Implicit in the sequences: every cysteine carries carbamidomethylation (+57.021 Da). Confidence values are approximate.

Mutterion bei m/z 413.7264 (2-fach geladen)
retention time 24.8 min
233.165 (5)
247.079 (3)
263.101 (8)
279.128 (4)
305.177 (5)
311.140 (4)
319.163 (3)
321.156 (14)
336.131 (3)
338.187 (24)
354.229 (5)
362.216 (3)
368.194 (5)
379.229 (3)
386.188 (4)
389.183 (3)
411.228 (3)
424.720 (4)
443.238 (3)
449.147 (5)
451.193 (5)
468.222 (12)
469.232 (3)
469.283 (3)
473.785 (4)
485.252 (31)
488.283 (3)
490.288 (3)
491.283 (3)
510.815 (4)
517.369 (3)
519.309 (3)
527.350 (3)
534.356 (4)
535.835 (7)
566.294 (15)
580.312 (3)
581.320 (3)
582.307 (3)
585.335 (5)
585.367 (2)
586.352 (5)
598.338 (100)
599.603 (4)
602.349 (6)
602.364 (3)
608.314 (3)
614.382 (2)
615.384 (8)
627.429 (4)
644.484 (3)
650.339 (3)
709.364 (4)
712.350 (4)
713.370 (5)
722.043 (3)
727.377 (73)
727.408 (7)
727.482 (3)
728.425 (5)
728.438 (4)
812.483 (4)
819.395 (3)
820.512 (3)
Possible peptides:
1. LDLSHNK (confidence 85%)
Modified residues: none | Molecular formula: C35H59N11O12 | Calculated mass: 825.4345 Da | Matched intensity: 35% | Backbone bonds with an ion: 4 of 6 | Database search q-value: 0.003
Peak annotations: y4 485.252; y5 598.338; y6 713.370; b5 566.294; y4-17 468.222; y5-18 580.312; b4-18 411.228

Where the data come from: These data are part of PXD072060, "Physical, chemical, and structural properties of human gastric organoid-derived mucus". Organisms in this study: Homo sapiens and Sus scrofa domesticus. Proteins were proteolysed with trypsin. Which instrument? Bruker Daltonics timsTOF series.